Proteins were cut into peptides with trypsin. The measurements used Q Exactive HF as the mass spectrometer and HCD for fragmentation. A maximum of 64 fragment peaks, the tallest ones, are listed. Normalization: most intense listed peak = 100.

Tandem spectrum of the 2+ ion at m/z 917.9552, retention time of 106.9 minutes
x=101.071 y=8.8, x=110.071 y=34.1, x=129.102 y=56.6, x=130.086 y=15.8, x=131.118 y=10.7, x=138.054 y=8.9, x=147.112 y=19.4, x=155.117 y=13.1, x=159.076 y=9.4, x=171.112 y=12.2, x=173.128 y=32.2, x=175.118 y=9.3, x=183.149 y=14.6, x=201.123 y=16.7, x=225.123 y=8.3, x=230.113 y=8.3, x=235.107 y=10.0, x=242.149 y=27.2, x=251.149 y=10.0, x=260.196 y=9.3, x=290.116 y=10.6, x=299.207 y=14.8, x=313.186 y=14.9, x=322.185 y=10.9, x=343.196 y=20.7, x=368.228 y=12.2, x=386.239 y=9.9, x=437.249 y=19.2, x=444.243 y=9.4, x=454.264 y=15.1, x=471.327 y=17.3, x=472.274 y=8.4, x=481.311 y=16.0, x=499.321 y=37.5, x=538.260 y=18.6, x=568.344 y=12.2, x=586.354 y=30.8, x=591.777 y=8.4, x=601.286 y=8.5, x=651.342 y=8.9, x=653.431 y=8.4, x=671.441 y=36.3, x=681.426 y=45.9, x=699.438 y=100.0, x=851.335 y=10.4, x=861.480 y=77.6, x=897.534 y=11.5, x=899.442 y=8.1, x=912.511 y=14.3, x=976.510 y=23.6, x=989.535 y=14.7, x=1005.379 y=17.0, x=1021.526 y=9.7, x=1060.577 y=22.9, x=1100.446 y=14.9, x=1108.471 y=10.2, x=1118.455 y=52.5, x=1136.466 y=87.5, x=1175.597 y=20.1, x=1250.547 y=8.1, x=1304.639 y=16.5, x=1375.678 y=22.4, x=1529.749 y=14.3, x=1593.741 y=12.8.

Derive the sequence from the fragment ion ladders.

Neutral mass 1833.896 Da (precursor m/z 917.9552, 2+).

With water plus a proton (19.018) as the starting point, the y ladder from the C-terminus reads:
y1 175.118: +156.100 = R
y2 322.185: +147.067 = F
y4 538.260: +216.075 = tentatively D + T, or E + S, order unknown
y5 651.342: +113.082 = L/I
y7 861.480: +210.138 = tentatively L/I + P, order unknown
y8 989.535: +128.055 = Q
y9 1060.577: +71.042 = A
y10 1175.597: +115.020 = D
y11 1304.639: +129.042 = E
y12 1375.678: +71.039 = A
y14 1593.741: +218.063 = tentatively A + M(+15.99), or M + S, order unknown
Interval from the last y ion to the full peptide (MH+): 241.16 = tentatively K + L/I, or L/I + Q, order unknown

b ladder (N-terminus first), start = proton (1.007):
b2 242.149: +241.142 = tentatively L/I + Q, order unknown
b3 313.186: +71.037 = A

Between the cleavages of b 313.186 and y 1375.678, by the precursor mass: 147.05 = M(+15.99)

These steps get as far as <241.142>AM(+15.99)AEDAQ<210.138>L<216.075>FR, leaving the gaps open. L is written for L/I.

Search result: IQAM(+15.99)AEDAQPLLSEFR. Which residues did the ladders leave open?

The gap of 241.142 is IQ, calculated 241.143.
The gap of 210.138 is PL, calculated 210.137.
The gap of 216.075 is SE, calculated 216.075.
Peptide mass: 1833.893 Da (calculated).

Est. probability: 0.99
Matched peaks:
  101.071 immonium Q
  175.118 y1
  225.123 b2-17
  242.149 b2
  290.116 internal AM(+15.99)A
  313.186 b3
  322.185 y2
  538.260 y4
  651.342 y5
  861.480 y7
  989.535 y8
  1060.577 y9
  1175.597 y10
  1304.639 y11
  1375.678 y12
  1529.749 y14-64
  1593.741 y14